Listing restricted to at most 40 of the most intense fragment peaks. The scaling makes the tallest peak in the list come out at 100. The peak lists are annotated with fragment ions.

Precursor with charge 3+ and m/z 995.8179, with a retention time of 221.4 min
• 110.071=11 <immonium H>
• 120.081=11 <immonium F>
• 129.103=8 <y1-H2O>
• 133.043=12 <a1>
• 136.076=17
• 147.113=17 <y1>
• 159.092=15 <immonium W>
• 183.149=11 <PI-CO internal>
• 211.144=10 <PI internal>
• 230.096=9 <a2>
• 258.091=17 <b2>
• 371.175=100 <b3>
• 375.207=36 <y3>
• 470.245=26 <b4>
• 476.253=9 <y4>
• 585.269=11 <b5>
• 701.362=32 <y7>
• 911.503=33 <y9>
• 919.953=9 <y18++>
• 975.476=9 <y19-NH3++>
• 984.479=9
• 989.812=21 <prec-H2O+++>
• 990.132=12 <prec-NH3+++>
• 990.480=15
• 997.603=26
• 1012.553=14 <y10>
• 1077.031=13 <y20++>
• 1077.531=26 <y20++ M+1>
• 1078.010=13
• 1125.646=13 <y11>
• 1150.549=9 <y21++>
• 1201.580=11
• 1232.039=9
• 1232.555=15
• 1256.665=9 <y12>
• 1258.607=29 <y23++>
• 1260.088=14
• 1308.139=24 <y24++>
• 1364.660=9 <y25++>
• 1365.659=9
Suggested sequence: C(+57.02)PIVDTFWQTETGGHMLTPLPGATPMK
Chance of being right: 99%
Modifications: carbamidomethylation on C1 | Molecular formula: C133H205N33O39S3 | Mass error: +2.8 ppm | Explained intensity: 80% | Protein's organism: Homo sapiens | Measured neutral mass: 2984.432 Da | Residues the ladder does not order: C1-P2, W8-Q9, T10-H15, P19-L20, P21-A23, P25-M26

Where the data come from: Sample from Homo sapiens. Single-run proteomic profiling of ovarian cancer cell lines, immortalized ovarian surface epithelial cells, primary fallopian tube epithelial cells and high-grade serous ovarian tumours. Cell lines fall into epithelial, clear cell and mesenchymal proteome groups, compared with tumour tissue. Experimental condition: material: cell line; strain: TOV112DR. Enzyme: trypsin. Ions fragmented via HCD.